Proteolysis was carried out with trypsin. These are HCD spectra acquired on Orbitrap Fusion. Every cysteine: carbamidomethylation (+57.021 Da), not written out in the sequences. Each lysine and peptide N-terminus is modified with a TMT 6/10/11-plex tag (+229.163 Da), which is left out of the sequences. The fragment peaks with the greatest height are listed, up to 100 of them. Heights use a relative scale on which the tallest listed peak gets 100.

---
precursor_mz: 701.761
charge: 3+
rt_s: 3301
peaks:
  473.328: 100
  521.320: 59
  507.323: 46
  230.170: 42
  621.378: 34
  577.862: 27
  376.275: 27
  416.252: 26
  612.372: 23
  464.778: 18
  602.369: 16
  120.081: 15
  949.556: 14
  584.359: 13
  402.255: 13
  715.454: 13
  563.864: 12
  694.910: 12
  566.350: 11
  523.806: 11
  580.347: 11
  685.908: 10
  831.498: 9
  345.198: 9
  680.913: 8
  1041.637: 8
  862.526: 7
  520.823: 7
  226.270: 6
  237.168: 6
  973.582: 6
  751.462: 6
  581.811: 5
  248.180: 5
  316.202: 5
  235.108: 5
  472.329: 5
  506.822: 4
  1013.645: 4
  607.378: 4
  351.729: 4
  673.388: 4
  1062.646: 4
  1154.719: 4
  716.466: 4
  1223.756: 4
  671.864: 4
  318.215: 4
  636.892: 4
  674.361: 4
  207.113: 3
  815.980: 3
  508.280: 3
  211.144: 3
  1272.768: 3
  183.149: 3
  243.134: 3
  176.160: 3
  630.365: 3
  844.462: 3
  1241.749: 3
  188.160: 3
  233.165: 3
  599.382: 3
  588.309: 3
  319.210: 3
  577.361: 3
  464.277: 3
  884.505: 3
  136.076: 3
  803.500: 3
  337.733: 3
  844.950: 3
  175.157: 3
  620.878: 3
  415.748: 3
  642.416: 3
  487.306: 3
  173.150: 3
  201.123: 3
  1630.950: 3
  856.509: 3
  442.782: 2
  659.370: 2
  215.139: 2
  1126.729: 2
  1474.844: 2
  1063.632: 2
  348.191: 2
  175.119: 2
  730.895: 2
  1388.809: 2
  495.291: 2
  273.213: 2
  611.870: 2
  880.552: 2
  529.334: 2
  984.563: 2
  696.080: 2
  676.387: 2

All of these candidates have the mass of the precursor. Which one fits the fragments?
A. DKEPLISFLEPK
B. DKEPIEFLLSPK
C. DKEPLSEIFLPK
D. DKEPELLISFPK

A
Matching the b and y ions to the spectrum gives 26 for A, 16 for B, 16 for C and 12 for D.

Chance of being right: 0.99
Peak identities: immonium F = 120.081 | internal-PL-CO = 183.149 | internal-IS = 201.123 | internal-SF-CO = 207.113 | internal-PL = 211.144 | internal-LE-CO = 215.139 | cleaved tag = 230.170 | internal-SF = 235.108 | y2 2+ = 237.168 | internal-LE = 243.134 | b1 = 345.198 | internal-ISF = 348.191 | b2 2+ = 351.729 | y1 = 376.275 | b3 2+ = 416.252 | b4 2+ = 464.778 | y2 = 473.328 | internal-KE = 487.306 | b5 2+ = 521.320 | b6 2+ = 577.862 | y3-H2O = 584.359 | y3 = 602.369 | b7-H2O 2+ = 612.372 | b7 2+ = 621.378 | y9 2+ = 636.892 | b8-H2O 2+ = 685.908 | b8 2+ = 694.910 | parent-NH3 3+ = 696.080 | y4 = 715.454 | b9 2+ = 751.462 | a3 = 803.500 | b10 2+ = 815.980 | b3 = 831.498 | y5 = 862.526 | y6 = 949.556 | a5 = 1013.645 | b5 = 1041.637 | y7 = 1062.646 | a6 = 1126.729 | b6 = 1154.719 | b7 = 1241.749 | y9 = 1272.768 | b8 = 1388.809 | b10 = 1630.950